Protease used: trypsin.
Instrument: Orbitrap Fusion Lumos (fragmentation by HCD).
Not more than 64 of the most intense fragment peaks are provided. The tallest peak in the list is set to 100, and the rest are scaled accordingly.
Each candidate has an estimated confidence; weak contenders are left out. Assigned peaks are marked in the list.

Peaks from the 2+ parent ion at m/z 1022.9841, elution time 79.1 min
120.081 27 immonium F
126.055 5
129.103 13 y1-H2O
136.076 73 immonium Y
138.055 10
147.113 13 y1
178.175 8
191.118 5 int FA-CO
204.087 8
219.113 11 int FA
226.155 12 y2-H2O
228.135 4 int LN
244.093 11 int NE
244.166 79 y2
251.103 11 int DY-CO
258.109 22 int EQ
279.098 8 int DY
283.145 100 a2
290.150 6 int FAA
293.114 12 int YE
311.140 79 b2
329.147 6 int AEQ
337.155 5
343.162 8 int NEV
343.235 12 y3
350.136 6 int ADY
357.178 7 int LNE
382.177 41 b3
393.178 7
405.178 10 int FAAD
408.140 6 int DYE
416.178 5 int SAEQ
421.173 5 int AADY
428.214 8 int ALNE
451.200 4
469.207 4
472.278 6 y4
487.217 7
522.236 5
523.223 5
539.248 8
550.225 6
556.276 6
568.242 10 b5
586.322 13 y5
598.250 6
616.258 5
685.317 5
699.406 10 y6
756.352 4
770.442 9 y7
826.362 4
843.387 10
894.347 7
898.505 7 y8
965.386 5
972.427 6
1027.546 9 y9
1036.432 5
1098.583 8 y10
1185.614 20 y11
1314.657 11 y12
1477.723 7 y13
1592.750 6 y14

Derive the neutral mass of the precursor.
2043.954 Da, the result of (m/z minus 1.00728) times 2.

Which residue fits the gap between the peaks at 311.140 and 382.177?
Peak-to-peak difference 71.037; matches alanine (A), residue mass 71.037.

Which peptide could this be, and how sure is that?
{"YFAADYESAEQALNEVPK": "almost certain"}

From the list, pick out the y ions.
y1, y2, y3, y4, y5, y6, y7, y8, y9, y10, y11, y12, y13 and y14.

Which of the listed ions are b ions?
b2, b3 and b5.

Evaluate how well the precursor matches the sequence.
A theoretical m/z of 1022.9786 puts the error at +5.4 ppm.

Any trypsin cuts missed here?
Missed cleavages: none.